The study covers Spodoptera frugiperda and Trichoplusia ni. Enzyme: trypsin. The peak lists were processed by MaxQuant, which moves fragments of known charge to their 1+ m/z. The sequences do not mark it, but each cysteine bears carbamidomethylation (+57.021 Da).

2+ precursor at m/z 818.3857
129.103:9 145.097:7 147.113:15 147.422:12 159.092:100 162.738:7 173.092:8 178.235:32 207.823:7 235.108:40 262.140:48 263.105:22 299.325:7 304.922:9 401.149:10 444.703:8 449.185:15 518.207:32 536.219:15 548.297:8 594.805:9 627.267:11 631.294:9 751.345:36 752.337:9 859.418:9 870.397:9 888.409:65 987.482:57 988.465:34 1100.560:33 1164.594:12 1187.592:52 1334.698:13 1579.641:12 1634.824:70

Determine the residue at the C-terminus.
Lysine, written K.

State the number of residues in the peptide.
14 residues in total.

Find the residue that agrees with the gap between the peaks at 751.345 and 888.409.
Peak-to-peak difference 137.064; matches histidine (H), residue mass 137.059.

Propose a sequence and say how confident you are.
DFWSIVHSSSLDDK (0.99)

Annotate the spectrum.
immonium W (159.092); y8+ (888.409); y9+ (987.482); y11+ (1187.592); y2+ (262.140); a2+ (235.108); y7+ (751.345); y10+ (1100.560); b4-H2O+ (518.207); b2+ (263.105); b4+ (536.219); b3+ (449.185); y1+ (147.113); y8-H2O+ (870.397); b5-H2O+ (631.294); y1-H2O+ (129.103); y8++ (444.703)

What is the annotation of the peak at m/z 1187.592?
The ion at m/z 1187.592 is y11+, corresponding to the last 11 residues (SIVHSSSLDDK), charge 1+.